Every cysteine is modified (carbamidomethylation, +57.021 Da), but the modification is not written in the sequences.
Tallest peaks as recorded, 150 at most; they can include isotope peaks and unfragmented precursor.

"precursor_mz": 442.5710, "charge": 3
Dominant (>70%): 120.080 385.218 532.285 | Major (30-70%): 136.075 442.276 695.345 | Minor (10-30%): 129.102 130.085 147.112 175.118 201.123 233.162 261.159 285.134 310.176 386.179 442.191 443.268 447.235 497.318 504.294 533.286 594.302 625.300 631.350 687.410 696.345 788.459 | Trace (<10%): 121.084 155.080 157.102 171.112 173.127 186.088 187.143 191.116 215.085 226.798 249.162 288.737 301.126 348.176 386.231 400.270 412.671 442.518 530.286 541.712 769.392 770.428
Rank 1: RLDFVTFHYK
Estimated confidence: confident
Not ruled out: -
Elemental formula: C64H92N16O15; Calculated monoisotopic mass: 1324.6928 Da; Intensity explained: 62%; Cleavages seen: 7 of 9; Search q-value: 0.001; Protein: peptidylprolyl isomerase (fkb-7, O61826); Measured neutral mass: 1324.691 Da
Annotated peaks:
120.08: F immonium
385.22: b(3)
532.29: b(4)
695.35: y(5)
136.08: Y immonium
129.10: y(1)-H2O
447.24: y(3)
386.18: int(TFH)
533.29: b(4)+i
147.11: y(1)
594.30: y(4)
310.18: y(2)
130.09: y(1)-NH3
696.35: y(5)+i
631.35: b(5)
285.13: int(FH)
504.29: a(4)
201.12: int(VT)
301.13: int(HY)
121.08: F immonium+i
173.13: int(VT-CO)
348.18: y(5)(2+)

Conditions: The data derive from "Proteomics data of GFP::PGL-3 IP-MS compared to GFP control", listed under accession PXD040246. Sample origin: Caenorhabditis elegans. Conditions of this sample: material: embryos; treatment: heat stress (26 °C); extract: GFP-Trap immunoprecipitation. enzyme=trypsin. The instrument in this experiment was Orbitrap Exploris 480; ions were fragmented by HCD.